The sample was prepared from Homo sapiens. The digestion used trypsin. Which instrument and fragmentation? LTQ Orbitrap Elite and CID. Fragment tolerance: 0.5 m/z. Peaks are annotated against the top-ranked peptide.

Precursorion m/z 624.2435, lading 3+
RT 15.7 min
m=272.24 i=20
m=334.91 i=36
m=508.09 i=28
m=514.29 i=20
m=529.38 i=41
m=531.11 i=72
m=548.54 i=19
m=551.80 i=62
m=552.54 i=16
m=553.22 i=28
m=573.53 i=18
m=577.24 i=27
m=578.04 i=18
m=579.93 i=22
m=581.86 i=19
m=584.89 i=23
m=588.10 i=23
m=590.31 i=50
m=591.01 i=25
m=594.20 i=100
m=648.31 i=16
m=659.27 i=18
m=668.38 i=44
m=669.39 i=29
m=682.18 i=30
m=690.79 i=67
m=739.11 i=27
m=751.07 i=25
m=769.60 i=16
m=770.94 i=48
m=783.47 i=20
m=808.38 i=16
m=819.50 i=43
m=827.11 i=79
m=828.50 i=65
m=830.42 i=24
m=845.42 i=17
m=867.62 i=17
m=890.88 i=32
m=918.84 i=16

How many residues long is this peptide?
It contains 14 residues.

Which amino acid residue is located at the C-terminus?
Arginine, written R.

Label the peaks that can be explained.
272.24 -> y2, 531.11 -> y4, 668.38 -> y5, 334.91 -> y5++, 783.47 -> y6, 529.38 -> y8++, 690.79 -> y10++, 770.94 -> y11++, 828.50 -> y12++, 751.07 -> b11++, 514.29 -> y4-NH3 or y11+++

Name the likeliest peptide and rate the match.
TNDC[+57.0215]HWC[+57.0215]NDHC[+57.0215]VPR (99%)

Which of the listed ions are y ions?
y2, y4, y5, y6, y8, y10, y11 and y12.

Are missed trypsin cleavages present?
There are none.

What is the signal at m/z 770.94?
m/z 770.94 is labelled y11++, which refers to the last 11 residues (CHWCNDHCVPR), charge 2+.